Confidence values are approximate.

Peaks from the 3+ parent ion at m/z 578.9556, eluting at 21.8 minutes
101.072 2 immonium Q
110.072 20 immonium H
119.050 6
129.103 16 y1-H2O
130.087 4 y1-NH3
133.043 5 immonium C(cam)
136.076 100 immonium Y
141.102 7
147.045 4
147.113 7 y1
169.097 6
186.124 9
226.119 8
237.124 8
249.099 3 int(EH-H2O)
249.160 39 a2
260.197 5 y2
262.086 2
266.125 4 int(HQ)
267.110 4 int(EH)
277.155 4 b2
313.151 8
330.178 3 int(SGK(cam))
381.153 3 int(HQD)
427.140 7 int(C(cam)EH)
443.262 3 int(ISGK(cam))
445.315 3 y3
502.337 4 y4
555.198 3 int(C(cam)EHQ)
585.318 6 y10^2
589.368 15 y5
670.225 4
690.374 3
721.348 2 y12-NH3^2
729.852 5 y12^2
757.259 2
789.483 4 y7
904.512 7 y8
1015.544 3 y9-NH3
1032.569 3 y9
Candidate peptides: {"YIC(cam)EHQDSISGK(cam)LK": "very likely"}
Formula: C74H119N21O25S | Mass error: +2.5 ppm | Explained intensity: 81% | Bonds covered: 10 of 13 | From protein: Albumin (ALB, P35747) | Location: 286-299 | Order not shown by the fragments: Y1-I2, C3-E4, S8-I9

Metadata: The sample was prepared from Equus caballus. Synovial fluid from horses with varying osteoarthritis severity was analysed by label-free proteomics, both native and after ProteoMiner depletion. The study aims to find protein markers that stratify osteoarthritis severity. Experimental condition: material: synovial fluid; extract: native (no depletion). Proteins were subjected to digestion with trypsin. Source instrument: Q Exactive.